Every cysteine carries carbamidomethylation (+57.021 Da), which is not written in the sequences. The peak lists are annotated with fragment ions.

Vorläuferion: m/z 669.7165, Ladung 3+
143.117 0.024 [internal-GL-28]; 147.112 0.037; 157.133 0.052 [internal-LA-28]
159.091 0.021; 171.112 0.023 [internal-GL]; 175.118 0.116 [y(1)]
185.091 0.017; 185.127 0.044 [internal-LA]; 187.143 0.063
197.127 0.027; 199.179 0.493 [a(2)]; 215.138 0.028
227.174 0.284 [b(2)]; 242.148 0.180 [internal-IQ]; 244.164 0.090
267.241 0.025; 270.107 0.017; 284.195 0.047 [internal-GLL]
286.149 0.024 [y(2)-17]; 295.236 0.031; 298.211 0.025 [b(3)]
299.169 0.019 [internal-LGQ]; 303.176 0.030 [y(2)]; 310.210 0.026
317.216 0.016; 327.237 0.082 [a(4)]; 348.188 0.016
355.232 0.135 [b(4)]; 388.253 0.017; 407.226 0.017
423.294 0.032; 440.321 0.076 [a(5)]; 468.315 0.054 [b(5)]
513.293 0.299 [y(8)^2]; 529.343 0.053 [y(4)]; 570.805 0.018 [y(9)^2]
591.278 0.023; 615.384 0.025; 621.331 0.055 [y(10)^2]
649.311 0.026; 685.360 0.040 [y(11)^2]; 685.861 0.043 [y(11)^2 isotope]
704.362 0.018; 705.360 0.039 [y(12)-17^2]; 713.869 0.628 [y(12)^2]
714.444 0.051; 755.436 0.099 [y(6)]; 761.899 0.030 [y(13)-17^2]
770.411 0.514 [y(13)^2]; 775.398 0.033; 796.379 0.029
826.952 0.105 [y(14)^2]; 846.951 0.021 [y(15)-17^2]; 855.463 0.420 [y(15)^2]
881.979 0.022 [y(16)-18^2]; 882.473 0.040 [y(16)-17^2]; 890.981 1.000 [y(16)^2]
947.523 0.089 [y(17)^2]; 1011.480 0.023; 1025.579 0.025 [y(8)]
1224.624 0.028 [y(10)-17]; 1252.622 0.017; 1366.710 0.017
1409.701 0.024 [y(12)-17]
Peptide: LLAGLLGQTDNRPEIIQR, 99%
Mods: none | Explained intensity: 88% | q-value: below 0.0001 | Order taken from the database: N11-R12, P13-E14

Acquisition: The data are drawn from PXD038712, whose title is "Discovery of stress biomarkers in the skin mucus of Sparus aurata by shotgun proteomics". Sample source (organism): Sparus aurata. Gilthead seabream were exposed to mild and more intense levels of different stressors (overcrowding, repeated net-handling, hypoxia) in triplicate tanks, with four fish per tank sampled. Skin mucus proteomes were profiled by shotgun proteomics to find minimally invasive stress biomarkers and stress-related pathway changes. Sample details: material: skin mucus; treatment: hypoxia. The proteins underwent trypsin digestion. Acquisition was done on Q Exactive.